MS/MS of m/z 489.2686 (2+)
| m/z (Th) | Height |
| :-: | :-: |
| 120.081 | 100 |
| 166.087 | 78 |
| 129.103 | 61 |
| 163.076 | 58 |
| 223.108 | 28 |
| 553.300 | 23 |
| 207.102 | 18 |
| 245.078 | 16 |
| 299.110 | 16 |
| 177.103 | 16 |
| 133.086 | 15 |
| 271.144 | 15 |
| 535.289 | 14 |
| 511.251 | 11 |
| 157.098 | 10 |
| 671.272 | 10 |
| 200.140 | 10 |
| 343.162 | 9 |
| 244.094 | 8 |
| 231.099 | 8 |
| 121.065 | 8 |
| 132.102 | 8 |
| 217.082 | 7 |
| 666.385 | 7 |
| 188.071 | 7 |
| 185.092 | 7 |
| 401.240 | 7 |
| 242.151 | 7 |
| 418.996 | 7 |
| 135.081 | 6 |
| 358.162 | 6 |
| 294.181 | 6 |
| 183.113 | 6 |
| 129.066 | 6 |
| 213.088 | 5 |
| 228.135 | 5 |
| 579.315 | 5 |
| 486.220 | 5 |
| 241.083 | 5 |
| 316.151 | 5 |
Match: SPASLDLKF
Estimated probability: 70%
Fragment assignments: y1 (166.09), y2 (294.18), b2 (185.09), b4 (343.16), a2 (157.10), a3 (228.14), int. SLD (316.15), imm. F (120.08)

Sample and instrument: Source species: Homo sapiens. Recorded for this sample: material: lung tumor tissue; clinical group: non-small cell lung carcinoma; extract: MHC class I immunoprecipitation (W6/32), eluted peptides. There was no protease digestion in this experiment. Note that the instrument was orbitrap.